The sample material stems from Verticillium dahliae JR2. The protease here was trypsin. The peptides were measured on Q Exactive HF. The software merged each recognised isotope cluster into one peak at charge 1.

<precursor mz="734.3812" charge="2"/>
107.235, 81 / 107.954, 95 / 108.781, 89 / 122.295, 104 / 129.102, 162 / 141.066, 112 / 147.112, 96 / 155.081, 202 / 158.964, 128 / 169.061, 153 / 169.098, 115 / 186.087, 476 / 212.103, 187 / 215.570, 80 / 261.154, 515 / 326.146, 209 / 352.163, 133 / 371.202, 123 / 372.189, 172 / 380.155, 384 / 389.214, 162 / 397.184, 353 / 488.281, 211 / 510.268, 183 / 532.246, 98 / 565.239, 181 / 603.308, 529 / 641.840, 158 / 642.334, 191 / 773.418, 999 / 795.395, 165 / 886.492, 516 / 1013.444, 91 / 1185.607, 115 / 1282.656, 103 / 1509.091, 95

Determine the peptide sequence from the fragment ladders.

In neutral form, the 2+ precursor at m/z 734.3812 has a mass of 1466.748 Da.

y series, read from the C-terminus, beginning at water plus a proton (19.018):
y1 147.112: +128.094 = K
y2 261.154: +114.042 = N
y3 389.214: +128.060 = Q
y4 488.281: +99.067 = V
y5 603.308: +115.027 = D
y7 773.418: +170.110 = perhaps A + V, or G + L/I (order unknown)
y8 886.492: +113.074 = L/I
y ion 1185.607: +299.115 = a stretch of undetermined residues
y ion 1282.656: +97.049 = P
Interval from the last y ion to the full peptide (MH+): 185.10 = perhaps A + N, or G + K, or G + Q (order unknown)

In the b series, reading runs from the N-terminus and begins at a proton (1.007):
b2 186.087: +185.080 = perhaps A + N, or G + Q (order unknown)
b ion 397.184: +211.097 = perhaps N + P (order unknown)

Between the cleavages of b 397.184 and y 1185.607, by the precursor mass: 114.03 = possibly N, or G + G
Between the cleavages of b 397.184 and y 886.492, by the precursor mass: 185.09 = perhaps A + N, or G + Q (order unknown)

Putting the steps together: <185.080>P<114.03><185.09>L<170.110>DVQNK. This is not a full sequence. L stands for leucine or isoleucine, which have the same mass.

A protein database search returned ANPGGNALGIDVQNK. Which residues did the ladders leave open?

AN weighs 185.080, for the gap of 185.080.
GG weighs 114.043, for the gap of 114.03.
NA weighs 185.080, for the gap of 185.09.
GI weighs 170.106, for the gap of 170.110.
The peptide's calculated mass is 1466.748 Da.

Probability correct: 99%
Fragment annotation: 129.10 (y1-18); 147.11 (y1); 155.08 (int(PG)); 169.06 (b2-17); 186.09 (b2); 212.10 (int(NP)); 261.15 (y2); 326.15 (int(NPGG)); 371.20 (y3-18); 372.19 (y3-17); 380.16 (b5-17); 389.21 (y3); 397.18 (b5); 488.28 (y4); 510.27 (int(PGGNAL)); 565.24 (b7-17); 603.31 (y5); 641.84 (y13(2+)); 773.42 (y7); 886.49 (y8); 1185.61 (y12); 1282.66 (y13)